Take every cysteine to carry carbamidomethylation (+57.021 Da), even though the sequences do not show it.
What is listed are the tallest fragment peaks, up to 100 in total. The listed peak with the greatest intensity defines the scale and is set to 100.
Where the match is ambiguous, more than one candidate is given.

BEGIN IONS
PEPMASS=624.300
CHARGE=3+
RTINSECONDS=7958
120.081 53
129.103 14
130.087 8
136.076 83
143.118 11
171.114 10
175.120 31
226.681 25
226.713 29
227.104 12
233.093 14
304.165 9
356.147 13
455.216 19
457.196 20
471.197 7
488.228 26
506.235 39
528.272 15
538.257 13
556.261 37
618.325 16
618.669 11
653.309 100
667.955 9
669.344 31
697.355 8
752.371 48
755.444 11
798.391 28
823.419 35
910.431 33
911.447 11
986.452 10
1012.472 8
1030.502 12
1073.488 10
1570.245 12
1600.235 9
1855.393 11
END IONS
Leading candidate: TPEEVIEYSAVFW(ox)ER (strong)
Theoretical neutral mass: 1869.8785 Da | Protein's organism: Homo sapiens | Neutral mass: 1869.878 Da | Stretches of unproven order: T1-E4
Fragment annotation: 653.31 = y4 | 136.08 = imm. Y | 120.08 = imm. F | 752.37 = y5 | 506.24 = y3 | 556.26 = b5 | 823.42 = y6 | 910.43 = y7 | 669.34 = b6 | 175.12 = y1 | 798.39 = b7 | 488.23 = y3-H2O | 457.20 = b4 | 455.22 = int. PEEV | 356.15 = int. PEE | 538.26 = b5-H2O | 227.10 = int. PE | 1073.49 = y8 | 171.11 = a2 | 304.17 = y2

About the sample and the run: The sample material stems from Homo sapiens. Sample conditions: strain: HEK293T; material: nuclear extract; extract: pull-down with biotinylated G4-containing core promoter DNA; treatment: TMPyP4; dose: 20 µM. Digest: trypsin. Fragmentation by HCD; spectra measured on Orbitrap Exploris 480.